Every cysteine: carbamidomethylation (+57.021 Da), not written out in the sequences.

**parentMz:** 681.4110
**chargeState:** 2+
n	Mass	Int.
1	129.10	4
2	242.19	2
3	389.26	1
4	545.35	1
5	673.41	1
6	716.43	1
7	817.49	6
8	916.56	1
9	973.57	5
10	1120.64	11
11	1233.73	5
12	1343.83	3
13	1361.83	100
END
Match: KLFGVTTLDLVR
Conf.: 99%
Molecular formula: C63H108N16O17
Calculated mass: 1360.8078 Da
Share of listed intensity explained: 94%
Bond coverage: 6 of 11
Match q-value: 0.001
Protein match: Malate dehydrogenase (A0A0B6VM41)
Protein positions: 144-155
Order not shown by the fragments: T7-R12
Assigned peaks: {"prec": 1361.83, "y10": 1120.64, "y7": 817.49, "y9": 973.57, "y11": 1233.73, "b2": 242.19, "b5": 545.35, "b3": 389.26, "y8": 916.56, "y6": 716.43}

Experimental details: Taxon: Diplonema papillatum. Sample conditions: strain: ATCC 50162; material: cells; medium: ocean salt medium with 1% horse serum and 0.04% yeast extract; time: late exponential phase. The proteins had been digested by trypsin. For these measurements the instrument was LTQ Orbitrap Elite. These are deconvoluted peaks, so an ion of higher charge, the precursor included, can appear at its 1+ m/z.